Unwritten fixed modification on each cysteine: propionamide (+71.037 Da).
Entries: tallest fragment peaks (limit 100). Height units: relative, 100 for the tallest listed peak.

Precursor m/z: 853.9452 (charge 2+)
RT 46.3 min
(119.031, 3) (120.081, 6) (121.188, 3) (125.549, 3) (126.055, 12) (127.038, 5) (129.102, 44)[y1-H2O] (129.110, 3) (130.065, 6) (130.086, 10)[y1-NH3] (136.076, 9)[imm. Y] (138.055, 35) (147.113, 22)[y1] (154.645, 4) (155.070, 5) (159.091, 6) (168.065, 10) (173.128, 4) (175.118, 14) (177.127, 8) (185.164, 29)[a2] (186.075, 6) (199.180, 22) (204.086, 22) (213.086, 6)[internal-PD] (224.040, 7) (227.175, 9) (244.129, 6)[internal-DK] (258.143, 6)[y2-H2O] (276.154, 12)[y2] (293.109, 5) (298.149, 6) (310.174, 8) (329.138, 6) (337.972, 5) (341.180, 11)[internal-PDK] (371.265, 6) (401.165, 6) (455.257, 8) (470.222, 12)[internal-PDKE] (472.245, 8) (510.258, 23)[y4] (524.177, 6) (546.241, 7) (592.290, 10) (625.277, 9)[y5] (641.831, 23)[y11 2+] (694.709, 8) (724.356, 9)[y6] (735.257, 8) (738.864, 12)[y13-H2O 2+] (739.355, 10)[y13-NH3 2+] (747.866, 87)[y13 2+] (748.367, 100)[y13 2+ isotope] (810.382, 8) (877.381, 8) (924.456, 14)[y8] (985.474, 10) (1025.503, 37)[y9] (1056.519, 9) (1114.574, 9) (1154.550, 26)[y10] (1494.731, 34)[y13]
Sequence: VLPDKETSLVDAYEK, secure, 99%
PTMs: none
Chemical formula: C76H123N17O27
Theoretical neutral mass: 1705.8774 Da
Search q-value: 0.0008
From protein: Dihydropyrimidinase-related protein 5 (DPYSL5, Q9BPU6)
Species: Homo sapiens
Precursor neutral mass: 1705.876 Da
Termini: one end was not made by the enzyme

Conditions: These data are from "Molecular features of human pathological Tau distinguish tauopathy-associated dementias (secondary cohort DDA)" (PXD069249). The specimen is from Homo sapiens. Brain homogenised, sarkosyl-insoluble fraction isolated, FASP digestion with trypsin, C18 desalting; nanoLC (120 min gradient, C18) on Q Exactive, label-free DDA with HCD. Conditions of this sample: material: brain tissue, Brodmann area 39; extract: sarkosyl-insoluble fraction; clinical group: Pick's disease. The protease used was trypsin. Mass spectrometer: Q Exactive HF. Fragmentation method: HCD.